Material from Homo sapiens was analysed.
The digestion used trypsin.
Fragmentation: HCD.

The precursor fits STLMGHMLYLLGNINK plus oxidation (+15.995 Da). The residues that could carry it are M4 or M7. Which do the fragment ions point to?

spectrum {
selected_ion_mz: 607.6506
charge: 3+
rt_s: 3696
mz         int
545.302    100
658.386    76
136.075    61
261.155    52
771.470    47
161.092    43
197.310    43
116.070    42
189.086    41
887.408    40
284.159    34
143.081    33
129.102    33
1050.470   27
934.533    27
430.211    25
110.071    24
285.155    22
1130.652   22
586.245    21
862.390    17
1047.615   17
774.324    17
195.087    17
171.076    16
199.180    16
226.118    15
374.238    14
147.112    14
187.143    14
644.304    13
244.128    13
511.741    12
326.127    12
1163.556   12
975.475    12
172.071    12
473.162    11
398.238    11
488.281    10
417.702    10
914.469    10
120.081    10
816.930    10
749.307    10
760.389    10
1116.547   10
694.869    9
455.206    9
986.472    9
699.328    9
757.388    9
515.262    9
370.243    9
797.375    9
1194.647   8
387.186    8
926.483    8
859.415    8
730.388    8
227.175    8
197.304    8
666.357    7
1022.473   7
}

The modification lies on M7, hence STLMGHM[Oxidation]LYLLGNINK. y11++ at 666.357, y12++ at 694.869 and y10 at 1194.647 can be explained by M7 but not by M4.

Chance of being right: 99%
Labelled peaks: 545.30: y5, 658.39: y6, 136.08: imm(Y), 261.16: y2, 771.47: y7, 161.09: a2, 189.09: b2, 887.41: b8, 284.16: b3-H2O, 129.10: y1-H2O, 1050.47: b9, 934.53: y8, 110.07: imm(H), 285.16: internal-LGN, 1130.65: y10-CH4SO, 1047.62: y9, 774.32: b7, 195.09: internal-GH, 171.08: b2-H2O, 199.18: internal-LL-CO, 374.24: y3, 147.11: y1, 244.13: y2-NH3, 326.13: internal-MGH, 1163.56: b10, 172.07: internal-GN, 473.16: internal-MGHM[Oxidation], 398.24: internal-LLGN, 488.28: y4, 816.93: y14++, 760.39: y13++, 694.87: y12++, 455.21: internal-GHM[Oxidation]L, 986.47: b9-CH4SO, 1194.65: y10, 859.42: a8, 227.18: internal-LL, 666.36: y11++, 1022.47: a9